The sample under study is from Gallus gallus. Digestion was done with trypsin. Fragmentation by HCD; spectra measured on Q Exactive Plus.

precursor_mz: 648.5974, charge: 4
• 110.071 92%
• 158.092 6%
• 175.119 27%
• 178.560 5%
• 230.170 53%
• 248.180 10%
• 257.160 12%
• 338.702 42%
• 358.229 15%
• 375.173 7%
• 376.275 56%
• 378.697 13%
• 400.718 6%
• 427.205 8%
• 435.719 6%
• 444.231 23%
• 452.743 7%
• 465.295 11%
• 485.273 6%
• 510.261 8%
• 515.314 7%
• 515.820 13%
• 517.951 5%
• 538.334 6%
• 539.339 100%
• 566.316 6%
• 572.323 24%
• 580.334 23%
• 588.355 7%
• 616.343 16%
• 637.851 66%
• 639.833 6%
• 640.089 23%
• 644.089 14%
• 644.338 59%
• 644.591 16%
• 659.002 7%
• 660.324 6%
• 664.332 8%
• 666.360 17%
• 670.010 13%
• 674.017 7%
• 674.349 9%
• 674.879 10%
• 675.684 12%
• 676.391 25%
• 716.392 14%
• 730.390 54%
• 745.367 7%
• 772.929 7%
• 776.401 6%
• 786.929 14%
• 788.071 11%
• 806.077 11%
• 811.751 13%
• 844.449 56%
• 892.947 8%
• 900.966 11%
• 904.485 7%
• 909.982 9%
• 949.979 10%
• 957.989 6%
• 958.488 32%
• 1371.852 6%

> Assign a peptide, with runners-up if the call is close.
(tmt)-QVDK(tmt)TEDGQLDNNHYK(tmt) [confident]

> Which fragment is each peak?
110.071 = immonium H, 230.170 = tag ion, 338.702 = y(3)^2+, 358.229 = b(1), 376.275 = y(1), 444.231 = y(5)-NH3^2+, 452.743 = y(5)^2+, 465.295 = b(4)^2+, 510.261 = y(6)^2+, 515.820 = b(5)^2+, 539.339 = y(2), 572.323 = b(3), 580.334 = b(6)^2+, 588.355 = int. K(tmt)TE, 637.851 = b(7)^2+, 644.089 = parent-H2O^4+, 644.338 = parent-NH3^4+, 644.591 = parent-NH3^4+ isotope, 666.360 = b(8)^2+, 674.017 = y(13)^3+, 674.349 = y(13)^3+ isotope, 676.391 = y(3), 730.390 = b(9)^2+, 786.929 = b(10)^2+, 844.449 = b(11)^2+, 892.947 = b(12)-NH3^2+, 904.485 = y(5), 949.979 = b(13)-NH3^2+, 958.488 = b(13)^2+

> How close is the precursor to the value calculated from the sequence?
Theoretical m/z = 648.5972, thus error = +0.4 ppm.